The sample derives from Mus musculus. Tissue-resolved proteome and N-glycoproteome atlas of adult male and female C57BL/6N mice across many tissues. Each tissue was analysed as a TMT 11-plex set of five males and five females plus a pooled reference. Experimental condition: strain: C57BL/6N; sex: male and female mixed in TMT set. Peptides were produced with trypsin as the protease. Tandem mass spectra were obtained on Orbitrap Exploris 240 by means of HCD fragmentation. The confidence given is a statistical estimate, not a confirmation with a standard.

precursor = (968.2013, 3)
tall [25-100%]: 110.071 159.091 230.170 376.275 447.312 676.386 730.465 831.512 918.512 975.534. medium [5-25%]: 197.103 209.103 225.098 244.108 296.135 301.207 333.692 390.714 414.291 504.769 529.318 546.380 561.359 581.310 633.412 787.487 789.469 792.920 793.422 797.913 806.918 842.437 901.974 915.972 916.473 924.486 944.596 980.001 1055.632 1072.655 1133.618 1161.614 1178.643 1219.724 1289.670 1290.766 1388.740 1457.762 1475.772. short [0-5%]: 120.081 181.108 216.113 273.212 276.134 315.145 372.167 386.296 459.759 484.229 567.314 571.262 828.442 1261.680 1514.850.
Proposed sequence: [+229.1629]-AIFDLEGWQVSHAFQITPSVAK[+229.1629]
Chance of being right: 99%
Modified residues: a TMT 6/10/11-plex tag on the N-terminus and a TMT 6/10/11-plex tag on K22; Molecular formula: C130[13C]8H210N30[15N]2O36; Theoretical neutral mass: 2901.5795 Da; Intensity explained: 90%; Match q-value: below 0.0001; Precursor neutral mass: 2901.582 Da; Order not shown by the fragments: none
Peak assignments:
imm H: 110.071
imm F: 120.081
imm W: 159.091
internal HA-CO: 181.108
internal SH-CO: 197.103
internal HA: 209.103
internal GW-CO: 216.113
internal SH: 225.098
whole tag: 230.170
internal GW: 244.108
a1: 273.212
internal FQ: 276.134
internal SHA: 296.135
b1: 301.207
internal WQ: 315.145
internal GWQ: 372.167
y1: 376.275
a2: 386.296
b2: 414.291
y2: 447.312
internal HAFQ: 484.229
y3: 546.380
b3: 561.359
y4: 633.412
b4: 676.386
y5: 730.465
b5: 789.469
b12-H2O^2+: 797.913
b12^2+: 806.918
y6: 831.512
b13^2+: 842.437
b14^2+: 915.972
b14^2+ iso1: 916.473
b6: 918.512
y7: 944.596
b7: 975.534
b15^2+: 980.001
y8-NH3: 1055.632
y8: 1072.655
a8: 1133.618
b8: 1161.614
y9: 1219.724
a9: 1261.680
b9: 1289.670
y10: 1290.766
b10: 1388.740
b11-H2O: 1457.762
b11: 1475.772
y12: 1514.850